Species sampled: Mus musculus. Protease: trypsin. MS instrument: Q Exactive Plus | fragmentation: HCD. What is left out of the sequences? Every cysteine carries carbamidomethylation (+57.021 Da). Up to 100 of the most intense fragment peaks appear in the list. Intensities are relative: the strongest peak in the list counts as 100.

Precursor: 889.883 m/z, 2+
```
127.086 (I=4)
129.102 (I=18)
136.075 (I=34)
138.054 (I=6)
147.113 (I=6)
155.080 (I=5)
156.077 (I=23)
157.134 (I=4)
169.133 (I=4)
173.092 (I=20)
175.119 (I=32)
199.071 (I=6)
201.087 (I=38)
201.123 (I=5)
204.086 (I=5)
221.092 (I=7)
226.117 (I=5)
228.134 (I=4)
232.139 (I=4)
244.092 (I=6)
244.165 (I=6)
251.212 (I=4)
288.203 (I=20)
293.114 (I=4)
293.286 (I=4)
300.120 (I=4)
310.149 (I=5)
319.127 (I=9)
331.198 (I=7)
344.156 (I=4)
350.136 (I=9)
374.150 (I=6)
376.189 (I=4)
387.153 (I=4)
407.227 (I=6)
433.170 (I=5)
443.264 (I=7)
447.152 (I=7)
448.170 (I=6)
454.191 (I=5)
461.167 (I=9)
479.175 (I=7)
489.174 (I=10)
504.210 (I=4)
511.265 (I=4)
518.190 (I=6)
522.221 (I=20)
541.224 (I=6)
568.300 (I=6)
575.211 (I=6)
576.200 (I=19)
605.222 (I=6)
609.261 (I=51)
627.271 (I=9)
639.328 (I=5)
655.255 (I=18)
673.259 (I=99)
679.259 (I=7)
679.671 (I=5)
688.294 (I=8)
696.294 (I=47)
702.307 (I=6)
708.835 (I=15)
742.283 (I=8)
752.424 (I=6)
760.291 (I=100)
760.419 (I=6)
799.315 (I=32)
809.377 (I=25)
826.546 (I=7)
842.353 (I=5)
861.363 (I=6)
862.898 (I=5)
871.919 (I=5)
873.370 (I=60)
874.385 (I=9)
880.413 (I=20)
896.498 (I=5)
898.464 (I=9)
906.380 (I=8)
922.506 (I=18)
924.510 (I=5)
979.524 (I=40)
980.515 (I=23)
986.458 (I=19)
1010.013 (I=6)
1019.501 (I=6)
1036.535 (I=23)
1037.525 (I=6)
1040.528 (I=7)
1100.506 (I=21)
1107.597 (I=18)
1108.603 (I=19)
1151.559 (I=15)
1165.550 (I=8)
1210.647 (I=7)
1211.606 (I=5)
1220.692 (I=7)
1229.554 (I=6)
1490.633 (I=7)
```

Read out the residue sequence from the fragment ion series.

Precursor (2+) at m/z 889.883: neutral mass 1777.751 Da.

From the C-terminus, the y series, with water plus one proton (19.018) as its origin:
y1 156.077: +137.059 = H
y3 374.150: +218.073 = a gap that may be A + M(+15.99), or M + S (this step gives no order)
y4 489.174: +115.024 = D
y5 576.200: +87.026 = S
y6 673.259: +97.059 = P
y7 760.291: +87.032 = S
y8 873.370: +113.079 = L/I
y9 986.458: +113.088 = L/I
y10 1100.506: +114.048 = N
y11 1229.554: +129.048 = E
Intact peptide (MH+) less the final y ion: 549.20 = a gap (residues unknown)

b ions: N-terminus first, starting mass one proton (1.007):
b2 201.087: +200.080 = a gap that may be A + E (this step gives no order)
b? 387.153: +186.066 = a gap that may be W, or A + D, or E + G (this step gives no order)
b? 679.259: +292.106 = a gap that may be E + Y (this step gives no order)
b? 906.380: +227.121 = a gap that may be A + R, or L/I + N, or Q + V (this step gives no order)

Between the cleavages of b 387.153 and y 1229.554, by the precursor mass: 163.06 = Y

Together the steps give [200.080 Da][186.066 Da]YENLLSPSD[218.073 Da]H, with each open stretch written as its mass. Any L could be I.

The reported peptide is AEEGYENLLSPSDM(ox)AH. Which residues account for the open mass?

200.080: AE, 200.080 by calculation
186.066: EG, 186.064 by calculation
218.073: M(ox)A, 218.073 by calculation
Its calculated mass is 1777.746 Da, and the precursor gives 1777.751.

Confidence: 99%
Peak identities: y1 at 156.077 | y3 at 374.150 | y4 at 489.174 | y5 at 576.200 | y6 at 673.259 | y7 at 760.291 | y8 at 873.370 | y9 at 986.458 | y10 at 1100.506 | y11 at 1229.554 | b2 at 201.087 | b4 at 387.153 | b6 at 679.259 | b8 at 906.380 | y3-64 at 310.149 | y6-64 at 609.261 | y6-18 at 655.255 | y7-64 at 696.294 | y7-18 at 742.283 | y8-64 at 809.377 | y11-64 at 1165.550 | y12-17^2 at 688.294 | a2 at 173.092 | int PSD at 300.120 | int EGY at 350.136 | int PSDM(ox) at 447.152 | int EEGY at 479.175 | int PSDM(ox)A at 518.190 | imm(Y) at 136.075